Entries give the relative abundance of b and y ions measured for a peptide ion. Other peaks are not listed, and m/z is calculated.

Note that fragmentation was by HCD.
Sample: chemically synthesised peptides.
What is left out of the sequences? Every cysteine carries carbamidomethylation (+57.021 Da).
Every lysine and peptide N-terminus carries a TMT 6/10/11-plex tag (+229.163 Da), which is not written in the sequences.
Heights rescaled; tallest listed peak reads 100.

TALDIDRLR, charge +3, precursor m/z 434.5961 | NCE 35
175.119   14 [y1] / 222.656   35 [y3^2+] / 280.169   3 [y4^2+] / 288.203   5 [y2] / 331.218   5 [b1] / 336.711   100 [y5^2+]
394.225   2 [y6^2+] / 402.255   19 [b2] / 444.304   3 [y3] / 450.767   1 [y7^2+] / 486.285   4 [y8^2+] / 507.793   7 [b7^2+]
515.339   7 [b3] / 564.335   2 [b8^2+] / 630.366   27 [b4] / 858.477   2 [b6]

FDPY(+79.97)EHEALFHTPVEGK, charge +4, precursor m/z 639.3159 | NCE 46
376.276   40 [y1] / 377.239   13 [b1] / 379.734   2 [y5^2+] / 433.297   47 [y2] / 492.266   100 [b2] / 549.728   54 [b6^2+]
562.340   56 [y3] / 589.318   10 [b3] / 614.250   63 [b7^2+] / 649.768   44 [b8^2+] / 661.408   24 [y4] / 706.310   4 [b9^2+]
758.461   19 [y5] / 832.348   8 [b4] / 961.391   15 [b5] / 1098.449   2 [b6] / 1227.492   2 [b7]

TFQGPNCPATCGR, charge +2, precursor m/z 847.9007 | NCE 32
175.119   25 [y1] / 232.140   13 [y2] / 331.218   85 [b1] / 392.171   16 [y3] / 478.286   58 [b2] / 493.219   15 [y4]
545.232   4 [y10^2+] / 564.256   6 [y5] / 606.345   94 [b3] / 661.309   51 [y6] / 663.366   48 [b4] / 760.419   4 [b5]
821.339   19 [y7] / 874.462   31 [b6] / 935.382   7 [y8] / 1032.435   49 [y9] / 1034.493   49 [b7] / 1089.456   100 [y10]
1202.583   18 [b9] / 1217.515   35 [y11] / 1303.630   11 [b10] / 1364.583   52 [y12] / 1463.661   5 [b11] / 1520.682   16 [b12]

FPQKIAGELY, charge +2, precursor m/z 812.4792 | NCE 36
182.081   2 [y1] / 295.165   3 [y2] / 377.239   66 [b1] / 474.291   3 [b2] / 536.850   25 [b5^2+] / 572.368   26 [b6^2+]
600.879   19 [b7^2+] / 602.350   7 [b3] / 624.363   3 [y9^2+] / 665.400   100 [b8^2+] / 721.942   27 [b9^2+] / 959.608   6 [b4]
1022.608   11 [y7] / 1072.692   4 [b5] / 1143.729   2 [b6] / 1150.667   4 [y8] / 1200.750   2 [b7] / 1247.720   70 [y9]
1329.793   2 [b8]

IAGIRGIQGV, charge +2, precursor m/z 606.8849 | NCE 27
118.086   2 [y1] / 175.108   5 [y2] / 303.166   13 [y3] / 343.254   1 [b1] / 370.753   4 [b5^2+] / 399.263   3 [b6^2+]
455.805   11 [b7^2+] / 473.272   3 [y5] / 519.835   100 [b8^2+] / 548.345   34 [b9^2+] / 740.498   6 [b5] / 797.519   3 [b6]
910.604   19 [b7] / 1038.662   5 [b8]